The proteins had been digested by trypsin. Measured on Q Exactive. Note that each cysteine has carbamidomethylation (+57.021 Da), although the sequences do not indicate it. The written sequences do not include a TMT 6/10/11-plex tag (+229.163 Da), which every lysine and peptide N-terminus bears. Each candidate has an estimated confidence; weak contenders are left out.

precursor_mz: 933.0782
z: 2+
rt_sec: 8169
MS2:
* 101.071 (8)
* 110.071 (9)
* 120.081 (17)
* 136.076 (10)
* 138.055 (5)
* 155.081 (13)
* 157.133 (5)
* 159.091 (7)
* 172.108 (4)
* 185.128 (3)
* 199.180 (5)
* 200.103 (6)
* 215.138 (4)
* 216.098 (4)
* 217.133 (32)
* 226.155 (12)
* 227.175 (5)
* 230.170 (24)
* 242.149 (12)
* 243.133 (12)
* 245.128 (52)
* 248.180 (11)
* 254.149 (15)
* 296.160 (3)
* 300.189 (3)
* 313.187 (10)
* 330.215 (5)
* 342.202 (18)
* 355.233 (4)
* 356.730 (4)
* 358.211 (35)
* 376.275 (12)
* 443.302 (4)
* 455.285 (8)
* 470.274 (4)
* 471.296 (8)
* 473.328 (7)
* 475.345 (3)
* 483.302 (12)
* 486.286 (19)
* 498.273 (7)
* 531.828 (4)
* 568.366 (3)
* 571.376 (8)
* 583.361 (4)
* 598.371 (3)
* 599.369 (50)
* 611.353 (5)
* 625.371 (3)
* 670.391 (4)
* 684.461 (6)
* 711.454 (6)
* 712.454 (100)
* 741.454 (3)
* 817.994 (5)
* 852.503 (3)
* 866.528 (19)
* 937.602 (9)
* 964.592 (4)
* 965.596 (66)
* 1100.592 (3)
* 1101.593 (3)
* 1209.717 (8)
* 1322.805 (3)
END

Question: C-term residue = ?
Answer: The residue is valine (V).

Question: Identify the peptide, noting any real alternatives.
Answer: {"QQLIPGVPFLLQALV": "confident, 99%"}

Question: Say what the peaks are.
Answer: 712.45 -> b4; 965.60 -> b7; 599.37 -> b3; 358.21 -> int. PFL; 230.17 -> intact tag; 866.53 -> b6; 486.29 -> b2; 120.08 -> F immonium; 254.15 -> int. PGV; 313.19 -> int. LQA; 937.60 -> a7; 101.07 -> Q immonium; 571.38 -> a3; 1209.72 -> b9; 471.30 -> int. PFLL; 498.27 -> int. PGVPF; 684.46 -> a4; 611.35 -> int. PGVPFL; 670.39 -> int. PFLLQA; 355.23 -> int. QLI; 1322.81 -> b10

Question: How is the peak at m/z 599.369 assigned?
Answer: The ion b3 gives the peak at m/z 599.369; it corresponds to the first 3 residues (QQL), charge 1+.

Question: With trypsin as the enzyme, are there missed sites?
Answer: Count: 0.